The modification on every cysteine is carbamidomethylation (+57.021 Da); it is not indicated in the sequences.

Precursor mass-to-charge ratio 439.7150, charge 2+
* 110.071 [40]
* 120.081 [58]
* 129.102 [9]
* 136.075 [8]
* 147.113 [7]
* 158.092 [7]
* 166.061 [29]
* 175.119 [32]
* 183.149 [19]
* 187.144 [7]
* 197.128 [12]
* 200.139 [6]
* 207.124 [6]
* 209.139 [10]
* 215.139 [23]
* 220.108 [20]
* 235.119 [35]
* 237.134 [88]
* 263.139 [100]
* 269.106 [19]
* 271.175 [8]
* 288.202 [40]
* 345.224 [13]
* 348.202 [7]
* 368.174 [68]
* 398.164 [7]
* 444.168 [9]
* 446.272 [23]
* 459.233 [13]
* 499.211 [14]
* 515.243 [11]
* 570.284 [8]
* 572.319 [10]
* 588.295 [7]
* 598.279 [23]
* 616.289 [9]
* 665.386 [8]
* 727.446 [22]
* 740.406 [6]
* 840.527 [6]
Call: VHMFTPF (probable)
PTMs: none; Mass error: -0.2 ppm; Intensity explained: 51%; Cleavages seen: 4 of 6; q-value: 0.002; Observed mass: 877.415 Da; Peptide ends: one end was not made by the enzyme; Order taken from the database: V1-H2, P6-F7
Fragment matches: 110.071: immonium H; 120.081: immonium F; 209.139: a2; 237.134: b2; 263.139: y2; 269.106: int(HM); 368.174: b3; 515.243: b4; 588.295: a5; 598.279: b5-H2O; 616.289: b5

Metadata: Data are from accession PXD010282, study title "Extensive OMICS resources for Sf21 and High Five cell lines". Species listed for the study: Spodoptera frugiperda and Trichoplusia ni. The sample: strain: Sf21; material: cells; extract: tryptic peptides, high pH reversed-phase prefractionated; method: MaxQuant Andromeda peak list, HCD FTMS. Proteolysis: trypsin. Processing: isotope clusters collapsed and converted to charge 1; other peaks left as measured.